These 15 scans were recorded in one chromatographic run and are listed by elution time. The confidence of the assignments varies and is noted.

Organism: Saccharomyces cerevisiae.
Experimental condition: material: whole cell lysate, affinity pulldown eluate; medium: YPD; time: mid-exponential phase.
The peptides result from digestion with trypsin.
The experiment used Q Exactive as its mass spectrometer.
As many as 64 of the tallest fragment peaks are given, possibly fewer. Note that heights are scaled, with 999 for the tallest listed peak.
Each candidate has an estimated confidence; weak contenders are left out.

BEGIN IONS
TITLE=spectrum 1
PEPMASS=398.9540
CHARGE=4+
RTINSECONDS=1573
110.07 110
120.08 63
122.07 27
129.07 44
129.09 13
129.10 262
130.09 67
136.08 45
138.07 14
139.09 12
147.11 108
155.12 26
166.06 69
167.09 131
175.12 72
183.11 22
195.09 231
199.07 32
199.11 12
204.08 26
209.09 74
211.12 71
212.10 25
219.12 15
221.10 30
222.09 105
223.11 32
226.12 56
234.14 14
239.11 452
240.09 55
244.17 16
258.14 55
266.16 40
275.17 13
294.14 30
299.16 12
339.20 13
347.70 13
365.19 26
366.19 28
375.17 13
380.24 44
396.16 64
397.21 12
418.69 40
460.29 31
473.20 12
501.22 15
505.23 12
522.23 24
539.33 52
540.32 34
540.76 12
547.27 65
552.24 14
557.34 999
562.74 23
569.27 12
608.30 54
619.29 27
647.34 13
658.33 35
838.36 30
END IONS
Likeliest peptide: INKLDSQM(+15.99)DKEQK, fairly high, 90%
Theoretical neutral mass: 1591.7876 Da
Precursor mass error: -0.4 ppm
Matched intensity: 14%
Residues whose order the peaks leave open: I1-K3, S6-M8, D9-E11
Annotation:
- y1, 147.11
- y2, 275.17
- y5, 647.34
- y8^2+, 505.23
- y9^2+, 562.74
- y10^2+, 619.29
- y1-18, 129.10
- y1-17, 130.09
- y2-17, 258.14
- b3-17, 339.20

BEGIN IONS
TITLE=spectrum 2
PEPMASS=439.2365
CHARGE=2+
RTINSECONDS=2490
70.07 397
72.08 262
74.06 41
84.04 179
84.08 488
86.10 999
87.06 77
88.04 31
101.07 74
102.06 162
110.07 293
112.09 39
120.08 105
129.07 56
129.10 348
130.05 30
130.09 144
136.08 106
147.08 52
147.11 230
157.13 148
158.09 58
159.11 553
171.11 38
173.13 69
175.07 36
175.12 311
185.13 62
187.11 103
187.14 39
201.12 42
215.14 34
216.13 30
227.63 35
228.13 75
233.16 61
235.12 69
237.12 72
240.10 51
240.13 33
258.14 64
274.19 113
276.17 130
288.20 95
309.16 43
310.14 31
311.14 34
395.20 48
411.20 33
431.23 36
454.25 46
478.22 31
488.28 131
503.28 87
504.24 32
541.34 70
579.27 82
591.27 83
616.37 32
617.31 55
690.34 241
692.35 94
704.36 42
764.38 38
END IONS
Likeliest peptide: IFYHAAR, fairly high, 95%
Theoretical neutral mass: 876.4606 Da
Precursor mass error: -2.5 ppm
Matched intensity: 28%
Residues whose order the peaks leave open: H4-A6
Annotation:
- y1, 175.12
- y4, 454.25
- y4^2+, 227.63
- y5, 617.31
- y5^2+, 309.16
- y6, 764.38
- y1-17, 158.09
- a2, 233.16
- immonium L/I, 86.10
- immonium H, 110.07
- immonium R-17, 112.09
- immonium F, 120.08
- immonium Y, 136.08

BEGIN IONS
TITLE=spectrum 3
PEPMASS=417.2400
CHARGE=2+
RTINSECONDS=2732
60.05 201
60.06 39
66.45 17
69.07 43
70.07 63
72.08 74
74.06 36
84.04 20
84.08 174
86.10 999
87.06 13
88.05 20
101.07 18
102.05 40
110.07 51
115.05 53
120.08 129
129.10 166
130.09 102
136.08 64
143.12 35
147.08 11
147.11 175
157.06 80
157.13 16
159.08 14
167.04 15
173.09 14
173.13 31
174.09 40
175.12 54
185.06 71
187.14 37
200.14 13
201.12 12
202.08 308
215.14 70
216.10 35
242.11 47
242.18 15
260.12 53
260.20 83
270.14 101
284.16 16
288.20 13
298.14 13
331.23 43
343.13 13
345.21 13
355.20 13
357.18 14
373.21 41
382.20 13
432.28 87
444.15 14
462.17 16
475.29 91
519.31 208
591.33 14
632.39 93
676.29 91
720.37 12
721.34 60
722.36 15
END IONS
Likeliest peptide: SNISTAIK, high, 99%
Theoretical neutral mass: 832.4654 Da
Precursor mass error: +0.0 ppm
Matched intensity: 67%
Residues whose order the peaks leave open: S1-N2
Annotation:
- y1, 147.11
- y2, 260.20
- y3, 331.23
- y4, 432.28
- y5, 519.31
- y6, 632.39
- b2, 202.08
- y1-18, 129.10
- y1-17, 130.09
- y2-18, 242.18
- b2-17, 185.06
- b3-17, 298.14
- a1, 60.05
- a2, 174.09
- internal-TA, 173.09
- internal-IS-28, 173.13
- internal-IS, 201.12
- internal-STA-18, 242.11
- internal-STA, 260.12
- internal-ISTA, 373.21
- immonium T, 74.06
- immonium K-17, 84.08
- immonium L/I, 86.10
- immonium N, 87.06

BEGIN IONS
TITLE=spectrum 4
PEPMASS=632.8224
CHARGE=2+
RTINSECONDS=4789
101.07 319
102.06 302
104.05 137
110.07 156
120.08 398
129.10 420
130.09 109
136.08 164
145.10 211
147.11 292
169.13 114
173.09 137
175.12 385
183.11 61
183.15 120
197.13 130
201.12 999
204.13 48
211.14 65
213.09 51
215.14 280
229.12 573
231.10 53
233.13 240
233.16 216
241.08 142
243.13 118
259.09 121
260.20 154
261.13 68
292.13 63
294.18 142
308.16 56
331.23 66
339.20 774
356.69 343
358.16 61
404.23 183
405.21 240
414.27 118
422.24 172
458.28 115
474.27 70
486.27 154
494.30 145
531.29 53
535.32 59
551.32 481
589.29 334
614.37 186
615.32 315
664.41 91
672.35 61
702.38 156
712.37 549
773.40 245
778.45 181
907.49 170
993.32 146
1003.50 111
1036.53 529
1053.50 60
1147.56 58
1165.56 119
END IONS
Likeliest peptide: VEEENIGYALK, high, 99%
Theoretical neutral mass: 1263.6347 Da
Precursor mass error: -3.5 ppm
Matched intensity: 40%
Residues whose order the peaks leave open: none
Annotation:
- y1, 147.11
- y2, 260.20
- y3, 331.23
- y4, 494.30
- y5, 551.32
- y6, 664.41
- y7, 778.45
- y8, 907.49
- y9, 1036.53
- y10, 1165.56
- b2, 229.12
- b3, 358.16
- y1-18, 129.10
- y1-17, 130.09
- y10-18, 1147.56
- a2, 201.12
- internal-GYA, 292.13
- internal-IGYA, 405.21
- immonium E, 102.06
- immonium Y, 136.08

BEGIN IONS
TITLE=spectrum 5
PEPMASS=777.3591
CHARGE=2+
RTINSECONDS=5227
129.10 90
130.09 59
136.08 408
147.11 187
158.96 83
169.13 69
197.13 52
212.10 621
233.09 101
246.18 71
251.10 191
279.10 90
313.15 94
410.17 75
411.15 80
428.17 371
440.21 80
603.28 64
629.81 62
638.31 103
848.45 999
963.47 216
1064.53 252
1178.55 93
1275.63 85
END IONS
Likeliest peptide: YDPNTDPVQDYVK, high, 99%
Theoretical neutral mass: 1552.7046 Da
Precursor mass error: -0.6 ppm
Matched intensity: 89%
Residues whose order the peaks leave open: Y1-D2, P7-Y11
Annotation:
- y1, 147.11
- y2, 246.18
- y7, 848.45
- y8, 963.47
- y9, 1064.53
- y10, 1178.55
- y11, 1275.63
- y11^2+, 638.31
- b2, 279.10
- y1-18, 129.10
- y1-17, 130.09
- y11-17^2+, 629.81
- a2, 251.10
- internal-PV-28, 169.13
- internal-PV, 197.13
- internal-PN, 212.10
- internal-PNT, 313.15
- internal-DPNT, 428.17
- immonium Y, 136.08

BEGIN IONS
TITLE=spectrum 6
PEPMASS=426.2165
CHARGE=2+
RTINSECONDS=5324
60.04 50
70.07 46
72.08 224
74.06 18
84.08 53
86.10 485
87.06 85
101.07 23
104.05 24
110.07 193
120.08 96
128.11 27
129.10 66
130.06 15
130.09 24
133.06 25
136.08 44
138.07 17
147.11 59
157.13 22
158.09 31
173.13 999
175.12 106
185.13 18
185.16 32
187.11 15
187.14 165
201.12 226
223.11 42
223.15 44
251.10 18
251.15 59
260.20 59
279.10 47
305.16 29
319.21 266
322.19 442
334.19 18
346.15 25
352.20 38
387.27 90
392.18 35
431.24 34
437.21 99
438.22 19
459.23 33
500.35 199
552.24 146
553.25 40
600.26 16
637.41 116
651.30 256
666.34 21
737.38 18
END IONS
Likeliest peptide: SLVDDFR, high, 99%
Theoretical neutral mass: 850.4185 Da
Precursor mass error: -0.0 ppm
Matched intensity: 59%
Residues whose order the peaks leave open: S1-L2
Annotation:
- y1, 175.12
- y2, 322.19
- y3, 437.21
- y4, 552.24
- y5, 651.30
- b2, 201.12
- y1-17, 158.09
- y2-17, 305.16
- a1, 60.04
- a2, 173.13
- immonium V, 72.08
- immonium L/I, 86.10
- immonium F, 120.08

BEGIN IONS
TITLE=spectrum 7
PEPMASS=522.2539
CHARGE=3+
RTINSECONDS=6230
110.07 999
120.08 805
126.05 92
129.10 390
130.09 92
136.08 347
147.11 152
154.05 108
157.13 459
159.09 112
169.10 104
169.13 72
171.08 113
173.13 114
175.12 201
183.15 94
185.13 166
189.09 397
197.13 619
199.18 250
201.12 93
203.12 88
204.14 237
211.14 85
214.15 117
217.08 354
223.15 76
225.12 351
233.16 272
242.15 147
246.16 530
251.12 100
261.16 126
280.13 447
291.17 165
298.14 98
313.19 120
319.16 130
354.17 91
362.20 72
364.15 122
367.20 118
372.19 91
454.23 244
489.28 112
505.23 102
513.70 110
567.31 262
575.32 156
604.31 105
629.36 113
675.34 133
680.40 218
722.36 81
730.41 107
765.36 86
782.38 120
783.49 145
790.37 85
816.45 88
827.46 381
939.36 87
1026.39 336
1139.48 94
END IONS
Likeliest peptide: ALQLISC(+45.99)DADKDAR, high, 99%
Theoretical neutral mass: 1563.7385 Da
Precursor mass error: +0.9 ppm
Matched intensity: 20%
Residues whose order the peaks leave open: A1-L2, K11-D12
Annotation:
- y1, 175.12
- y2, 246.16
- y4, 489.28
- y5, 604.31
- y6, 675.34
- y7, 790.37
- y8, 939.36
- y9, 1026.39
- y9^2+, 513.70
- y10, 1139.48
- b2, 185.13
- b3, 313.19
- a2, 157.13

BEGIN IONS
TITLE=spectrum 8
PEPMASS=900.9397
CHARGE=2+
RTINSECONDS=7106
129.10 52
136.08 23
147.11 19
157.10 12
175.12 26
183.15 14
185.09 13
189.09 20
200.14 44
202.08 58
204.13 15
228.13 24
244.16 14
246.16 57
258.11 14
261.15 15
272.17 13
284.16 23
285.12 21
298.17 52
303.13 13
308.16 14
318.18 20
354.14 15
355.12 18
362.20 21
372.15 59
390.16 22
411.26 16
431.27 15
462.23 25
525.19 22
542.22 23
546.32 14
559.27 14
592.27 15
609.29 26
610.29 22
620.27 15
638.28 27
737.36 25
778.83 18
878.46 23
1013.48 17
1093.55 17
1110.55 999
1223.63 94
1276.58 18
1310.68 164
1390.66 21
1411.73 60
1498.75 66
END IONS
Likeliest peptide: TSNSTSLPIYQFSEAR, high, 99%
Theoretical neutral mass: 1799.8690 Da
Precursor mass error: -2.3 ppm
Matched intensity: 75%
Residues whose order the peaks leave open: T1-S2, P8-Y10, S13-E14
Annotation:
- y1, 175.12
- y2, 246.16
- y4, 462.23
- y5, 609.29
- y6, 737.36
- y9, 1110.55
- y10, 1223.63
- y11, 1310.68
- y12, 1411.73
- y13, 1498.75
- b2, 189.09
- b3, 303.13
- b4, 390.16
- y5-17, 592.27
- b3-18, 285.12
- b4-18, 372.15
- internal-SN, 202.08
- internal-SLP, 298.17
- internal-SLPI, 411.26
- immonium Y, 136.08

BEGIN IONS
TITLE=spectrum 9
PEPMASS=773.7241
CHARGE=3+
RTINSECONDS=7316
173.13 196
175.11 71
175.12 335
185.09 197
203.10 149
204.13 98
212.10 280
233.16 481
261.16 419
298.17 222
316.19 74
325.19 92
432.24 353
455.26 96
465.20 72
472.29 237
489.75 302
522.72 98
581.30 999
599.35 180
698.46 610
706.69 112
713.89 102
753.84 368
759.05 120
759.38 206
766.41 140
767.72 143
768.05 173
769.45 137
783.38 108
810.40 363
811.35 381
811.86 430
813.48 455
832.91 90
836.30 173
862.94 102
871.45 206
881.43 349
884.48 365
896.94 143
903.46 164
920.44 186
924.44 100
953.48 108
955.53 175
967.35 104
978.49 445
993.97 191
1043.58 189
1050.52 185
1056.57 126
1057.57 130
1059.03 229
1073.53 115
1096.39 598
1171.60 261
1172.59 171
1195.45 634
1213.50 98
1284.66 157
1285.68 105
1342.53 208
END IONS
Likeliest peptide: TTLFDGEEGRREDDLLPSLR, fairly high, 90%
Theoretical neutral mass: 2318.1503 Da
Precursor mass error: +0.1 ppm
Matched intensity: 36%
Residues whose order the peaks leave open: F4-D5, G6-E8, G9-R11, E12-D13, P17-L19
Annotation:
- y1, 175.12
- y4, 472.29
- y6, 698.46
- y7, 813.48
- y9, 1057.57
- y12^2+, 713.89
- y15^2+, 871.45
- y18^2+, 1059.03
- b2, 203.10
- b3, 316.19
- b13^2+, 753.84
- b14^2+, 811.35
- b16^2+, 924.44
- y4-17, 455.26
- y15-17^2+, 862.94
- y16-17^2+, 920.44
- y17-17^2+, 993.97
- y18-17^2+, 1050.52
- b2-18, 185.09
- b3-18, 298.17
- a2, 175.11
- parent-18^3+, 767.72
- parent-17^3+, 768.05
- b14^2+ isotope, 811.86

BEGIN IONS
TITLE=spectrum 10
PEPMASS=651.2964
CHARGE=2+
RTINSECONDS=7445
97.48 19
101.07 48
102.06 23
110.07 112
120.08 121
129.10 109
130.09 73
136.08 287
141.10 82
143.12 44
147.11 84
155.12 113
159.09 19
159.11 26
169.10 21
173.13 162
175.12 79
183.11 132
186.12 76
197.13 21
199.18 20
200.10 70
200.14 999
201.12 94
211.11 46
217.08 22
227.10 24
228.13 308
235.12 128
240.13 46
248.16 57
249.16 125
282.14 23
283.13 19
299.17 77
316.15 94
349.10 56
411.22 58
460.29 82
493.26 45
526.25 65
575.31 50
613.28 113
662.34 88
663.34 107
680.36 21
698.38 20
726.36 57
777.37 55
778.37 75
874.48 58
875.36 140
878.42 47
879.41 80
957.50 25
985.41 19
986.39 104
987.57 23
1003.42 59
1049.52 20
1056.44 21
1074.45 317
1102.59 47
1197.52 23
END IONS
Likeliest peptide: NIAQC(+45.99)LSDYTK, high, 99%
Theoretical neutral mass: 1300.5792 Da
Precursor mass error: -0.7 ppm
Matched intensity: 65%
Residues whose order the peaks leave open: N1-I2
Annotation:
- y1, 147.11
- y2, 248.16
- y3, 411.22
- y4, 526.25
- y5, 613.28
- y6, 726.36
- y7, 875.36
- y8, 1003.42
- y9, 1074.45
- b2, 228.13
- b3, 299.17
- y1-18, 129.10
- y1-17, 130.09
- y8-18, 985.41
- y8-17, 986.39
- y9-18, 1056.44
- b2-17, 211.11
- b3-17, 282.14
- a2, 200.14
- internal-LS-28, 173.13
- internal-LS-18, 183.11
- internal-AQ, 200.10
- internal-LS, 201.12
- internal-LSD, 316.15
- internal-AQC(+45.99), 349.10
- immonium Q, 101.07
- immonium Y, 136.08

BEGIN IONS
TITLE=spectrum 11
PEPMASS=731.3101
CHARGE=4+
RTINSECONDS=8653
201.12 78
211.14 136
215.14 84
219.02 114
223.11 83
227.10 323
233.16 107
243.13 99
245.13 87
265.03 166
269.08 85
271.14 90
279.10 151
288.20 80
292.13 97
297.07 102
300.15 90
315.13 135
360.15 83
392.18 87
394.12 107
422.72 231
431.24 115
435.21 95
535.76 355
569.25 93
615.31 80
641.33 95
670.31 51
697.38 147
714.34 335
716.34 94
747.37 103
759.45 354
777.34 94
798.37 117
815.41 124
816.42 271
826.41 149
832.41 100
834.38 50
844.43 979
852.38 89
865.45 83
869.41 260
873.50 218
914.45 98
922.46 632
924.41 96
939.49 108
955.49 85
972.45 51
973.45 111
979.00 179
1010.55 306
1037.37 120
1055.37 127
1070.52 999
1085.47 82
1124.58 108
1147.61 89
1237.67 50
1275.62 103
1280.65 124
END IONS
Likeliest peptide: C(+45.99)DTDKPFDSYQC(+45.99)FPLPEPSQTHFK, fairly high, 90%
Theoretical neutral mass: 2921.2169 Da
Precursor mass error: -1.9 ppm
Matched intensity: 35%
Residues whose order the peaks leave open: C1-D2, T3-S9, Y10-F13, P14-L15, P16-E17, S19-T21, H22-K24
Annotation:
- y3, 431.24
- y6, 747.37
- y7, 844.43
- y7^2+, 422.72
- y9, 1070.52
- y9^2+, 535.76
- y11, 1280.65
- b2, 265.03
- b9, 1055.37
- y7-18, 826.41
- b9-18, 1037.37
- internal-PFD, 360.15
- internal-C(+45.99)FP, 394.12

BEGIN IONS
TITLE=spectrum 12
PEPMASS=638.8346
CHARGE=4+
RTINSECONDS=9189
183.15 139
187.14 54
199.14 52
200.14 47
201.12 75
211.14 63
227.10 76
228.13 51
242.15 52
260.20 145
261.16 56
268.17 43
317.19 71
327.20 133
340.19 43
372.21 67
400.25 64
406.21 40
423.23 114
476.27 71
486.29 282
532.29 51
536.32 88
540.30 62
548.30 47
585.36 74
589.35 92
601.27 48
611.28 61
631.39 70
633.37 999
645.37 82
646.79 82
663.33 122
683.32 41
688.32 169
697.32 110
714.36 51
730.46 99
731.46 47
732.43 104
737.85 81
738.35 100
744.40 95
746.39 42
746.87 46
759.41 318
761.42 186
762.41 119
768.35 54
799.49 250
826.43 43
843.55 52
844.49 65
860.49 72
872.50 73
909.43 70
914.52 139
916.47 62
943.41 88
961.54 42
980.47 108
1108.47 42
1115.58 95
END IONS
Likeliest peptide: SQSHDKDFYLATVVSIQPIFTR, fairly high, 90%
Theoretical neutral mass: 2551.3071 Da
Precursor mass error: +0.9 ppm
Matched intensity: 36%
Residues whose order the peaks leave open: S1-Y9, S15-I16, F20-R22
Annotation:
- y3, 423.23
- y4, 536.32
- y5, 633.37
- y5^2+, 317.19
- y6, 761.42
- y8, 961.54
- b9, 1108.47
- b10^2+, 611.28
- b11^2+, 646.79
- b12^2+, 697.32
- y3-17, 406.21
- y6-17, 744.40
- y6-18^2+, 372.21
- b12-18^2+, 688.32
- b13-18^2+, 737.85
- b13-17^2+, 738.35

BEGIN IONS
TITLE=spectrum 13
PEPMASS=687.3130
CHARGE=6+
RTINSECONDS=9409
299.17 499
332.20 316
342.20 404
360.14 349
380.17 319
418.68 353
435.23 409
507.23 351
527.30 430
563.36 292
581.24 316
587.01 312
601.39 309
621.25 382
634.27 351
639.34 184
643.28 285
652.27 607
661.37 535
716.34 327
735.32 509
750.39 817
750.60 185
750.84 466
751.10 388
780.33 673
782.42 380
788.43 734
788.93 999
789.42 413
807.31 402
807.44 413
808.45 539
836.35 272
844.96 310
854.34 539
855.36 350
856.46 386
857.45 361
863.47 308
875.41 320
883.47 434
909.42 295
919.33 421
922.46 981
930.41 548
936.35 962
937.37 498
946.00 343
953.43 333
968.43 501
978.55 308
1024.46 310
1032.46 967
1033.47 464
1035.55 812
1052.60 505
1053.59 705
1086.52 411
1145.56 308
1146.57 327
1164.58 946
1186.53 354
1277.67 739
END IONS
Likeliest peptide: LDNYDADEIAPLC(+45.99)IEHDLKEEAFEIYDKHEM(+15.99)YGK, low, 60%
Annotation:
- y5, 643.28
- y6, 780.33
- y9, 1186.53
- y22^3+, 930.41
- b5, 621.25
- b7, 807.31
- b8, 936.35
- y6-64, 716.34
- b8-17, 919.33

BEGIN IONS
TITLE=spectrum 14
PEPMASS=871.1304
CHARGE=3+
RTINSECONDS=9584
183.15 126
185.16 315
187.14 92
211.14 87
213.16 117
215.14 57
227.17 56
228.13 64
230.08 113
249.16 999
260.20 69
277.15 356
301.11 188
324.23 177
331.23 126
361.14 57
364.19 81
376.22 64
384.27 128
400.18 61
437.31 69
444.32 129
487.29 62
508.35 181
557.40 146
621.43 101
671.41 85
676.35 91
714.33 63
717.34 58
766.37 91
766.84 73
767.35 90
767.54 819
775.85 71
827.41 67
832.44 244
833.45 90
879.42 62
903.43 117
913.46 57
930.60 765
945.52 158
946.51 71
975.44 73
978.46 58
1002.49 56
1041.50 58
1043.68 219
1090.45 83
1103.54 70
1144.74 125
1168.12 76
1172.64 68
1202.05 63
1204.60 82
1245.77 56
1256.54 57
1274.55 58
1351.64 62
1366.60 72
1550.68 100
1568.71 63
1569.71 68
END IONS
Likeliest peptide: YLSTGDVKEEEDTTIYPILLALK, high, 99%
Theoretical neutral mass: 2610.3680 Da
Precursor mass error: +0.5 ppm
Matched intensity: 62%
Residues whose order the peaks leave open: Y1-L2, T4-D12, P17-I18, L22-K23
Annotation:
- y2, 260.20
- y3, 331.23
- y4, 444.32
- y5, 557.40
- y7, 767.54
- y7^2+, 384.27
- y8, 930.60
- y9, 1043.68
- y10, 1144.74
- y11, 1245.77
- y21^2+, 1168.12
- b2, 277.15
- b3, 364.19
- b12, 1366.60
- b14-18, 1550.68
- b14-18^2+, 775.85
- a2, 249.16
- internal-PI-28, 183.15
- internal-TI-28, 187.14
- internal-PI, 211.14
- internal-TI, 215.14
- internal-IL, 227.17
- internal-PIL, 324.23
- internal-STGD, 361.14
- internal-PILL, 437.31
- internal-IYPI, 487.29
- internal-PILLA, 508.35
- internal-PILLAL, 621.43

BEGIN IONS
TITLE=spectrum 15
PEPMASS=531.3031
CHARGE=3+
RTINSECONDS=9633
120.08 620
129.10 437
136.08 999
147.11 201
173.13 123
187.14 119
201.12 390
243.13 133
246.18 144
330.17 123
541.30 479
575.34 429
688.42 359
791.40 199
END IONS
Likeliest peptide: KPSDIYSILSEIVK, fairly high, 90%
Theoretical neutral mass: 1590.8869 Da
Precursor mass error: +0.4 ppm
Matched intensity: 80%
Residues whose order the peaks leave open: K1-I5, Y6-I8, S10-I12
Annotation:
- y1, 147.11
- y2, 246.18
- y5, 575.34
- y6, 688.42
- b5, 541.30
- y1-18, 129.10
- internal-SI-28, 173.13
- internal-SI, 201.12
- internal-EI, 243.13
- internal-LSE, 330.17
- immonium Y, 136.08